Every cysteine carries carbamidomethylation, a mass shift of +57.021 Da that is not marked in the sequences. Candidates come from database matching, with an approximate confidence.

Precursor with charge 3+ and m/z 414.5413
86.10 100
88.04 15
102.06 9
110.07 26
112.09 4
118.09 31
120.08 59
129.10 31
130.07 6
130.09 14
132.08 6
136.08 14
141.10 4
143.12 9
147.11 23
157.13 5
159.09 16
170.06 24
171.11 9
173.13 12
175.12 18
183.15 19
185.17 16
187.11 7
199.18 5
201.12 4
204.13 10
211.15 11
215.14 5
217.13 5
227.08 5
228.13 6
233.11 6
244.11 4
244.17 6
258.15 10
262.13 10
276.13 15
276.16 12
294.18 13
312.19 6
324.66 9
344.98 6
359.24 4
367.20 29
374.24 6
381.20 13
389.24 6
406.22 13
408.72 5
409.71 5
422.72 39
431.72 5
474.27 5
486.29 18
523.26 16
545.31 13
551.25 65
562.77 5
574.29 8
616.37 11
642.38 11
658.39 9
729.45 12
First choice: RCPHPLTFDV (prob. 99%)
Modifications: only the fixed ones
Monoisotopic mass: 1240.6023 Da
Backbone bonds with an ion: 6 of 9
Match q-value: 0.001
From protein: Ubiquitin-like modifier-activating enzyme 1 (UBA1, P22314)
Observed mass: 1240.602 Da
Specificity: one end was not made by the enzyme
Stretches of unproven order: R1-H4
Annotation: {"immonium L/I": 86.10, "immonium D": 88.04, "immonium H": 110.07, "immonium R-NH3": 112.09, "y1": 118.09, "immonium F": 120.08, "int(PL-CO)": 183.15, "int(PL)": 211.15, "int(LT)": 215.14, "y2": 233.11, "b4²⁺": 276.13, "int(PLT-H2O)": 294.18, "int(PLT)": 312.19, "b5²⁺": 324.66, "b6²⁺": 381.20, "b7-H2O²⁺": 422.72, "b7²⁺": 431.72, "a4": 523.26, "b4": 551.25, "b9²⁺": 562.77, "int(PLTFD)": 574.29}

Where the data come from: The material is from Homo sapiens. Recorded for this sample: treatment: vehicle (DMSO); time: 7 h; method: label-free. Peptides were generated by digestion with trypsin. The data were collected using HCD fragmentation.